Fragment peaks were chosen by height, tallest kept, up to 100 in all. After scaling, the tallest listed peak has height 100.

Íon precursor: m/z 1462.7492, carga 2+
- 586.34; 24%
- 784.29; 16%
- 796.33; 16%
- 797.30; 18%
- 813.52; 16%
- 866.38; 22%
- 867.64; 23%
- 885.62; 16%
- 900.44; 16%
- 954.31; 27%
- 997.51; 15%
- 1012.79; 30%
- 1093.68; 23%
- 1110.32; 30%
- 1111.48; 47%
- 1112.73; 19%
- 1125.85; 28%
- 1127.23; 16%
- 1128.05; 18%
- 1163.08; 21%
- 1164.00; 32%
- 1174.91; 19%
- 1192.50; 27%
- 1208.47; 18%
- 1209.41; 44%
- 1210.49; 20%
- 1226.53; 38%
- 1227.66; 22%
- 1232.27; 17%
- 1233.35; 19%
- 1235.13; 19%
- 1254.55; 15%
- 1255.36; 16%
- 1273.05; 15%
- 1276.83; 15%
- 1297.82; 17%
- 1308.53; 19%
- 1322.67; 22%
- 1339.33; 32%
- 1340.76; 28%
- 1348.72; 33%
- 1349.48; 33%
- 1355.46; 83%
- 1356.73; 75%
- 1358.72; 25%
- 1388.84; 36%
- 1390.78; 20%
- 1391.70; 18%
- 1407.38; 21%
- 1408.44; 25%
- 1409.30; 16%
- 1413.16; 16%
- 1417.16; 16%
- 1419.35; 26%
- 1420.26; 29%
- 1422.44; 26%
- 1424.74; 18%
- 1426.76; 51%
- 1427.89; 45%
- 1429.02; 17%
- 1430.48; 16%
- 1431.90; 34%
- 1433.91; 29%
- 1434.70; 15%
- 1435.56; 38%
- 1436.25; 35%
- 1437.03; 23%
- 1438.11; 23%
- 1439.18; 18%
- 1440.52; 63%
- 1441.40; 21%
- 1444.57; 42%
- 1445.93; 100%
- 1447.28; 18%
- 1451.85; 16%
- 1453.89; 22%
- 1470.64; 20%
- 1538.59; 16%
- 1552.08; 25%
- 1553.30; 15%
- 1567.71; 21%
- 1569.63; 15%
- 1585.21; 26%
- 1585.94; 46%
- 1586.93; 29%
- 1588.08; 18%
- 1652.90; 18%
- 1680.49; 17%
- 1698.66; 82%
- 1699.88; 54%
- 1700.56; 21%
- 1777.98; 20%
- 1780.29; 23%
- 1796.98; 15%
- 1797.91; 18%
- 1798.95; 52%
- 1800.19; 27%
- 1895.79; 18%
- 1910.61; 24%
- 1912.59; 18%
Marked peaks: 586.34 is y4; 1254.55 is y10; 1355.46 is y11 +T; 1470.64 is y12 +D; 1585.94 is y13 +D; 1698.66 is y14 +I; 1163.08 is y20^2; 1348.72 is y23^2 +NQE; 1413.16 is y24^2 +E; 900.44 is b8; 1127.23 is b10 +NL; 1226.53 is b11 +V; 1569.63 is b14 +IDD; 1912.59 is b17 +TEL; 866.38 is y7-H2O; 1567.71 is y13-H2O; 796.33 is b7-NH3; 1110.32 is b10-NH3; 1208.47 is b11-H2O; 1209.41 is b11-NH3; 1895.79 is b17-NH3; 1012.79 is y17^2 or y8; 1453.89 is p-H2O^2; 1210.49 is b11-NH3 13C; 1586.93 is y13 13C
Leading candidate: VENQENVSNLVIDDTELKQVAYIYK, confident
Modifications: none
Chemical formula: C129H206N32O45
Precursor mass error: +0.8 ppm
Bonds covered: 12 of 24
From protein: Adenylyl cyclase-associated protein 1 (Cap1, P40124)
Residues: 330-354
Measured neutral mass: 2923.484 Da
Order not fixed by the main ion series: N3-E5, N6-S8, N9-L10, E16-L17, K18-A21, Y22-K25

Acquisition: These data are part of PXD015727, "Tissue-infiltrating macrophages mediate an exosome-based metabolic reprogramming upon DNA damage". The sample was taken from Mus musculus. The sample: run type: fraction series; material: bone marrow-derived macrophage conditioned medium; medium: serum-free medium; time: 24 hours culture; extract: SDS-PAGE gel slices, in-gel trypsin digest. Proteolysis: trypsin. Spectrometer: LTQ Orbitrap. Fragments were measured at unit resolution, so match them within 0.5 m/z.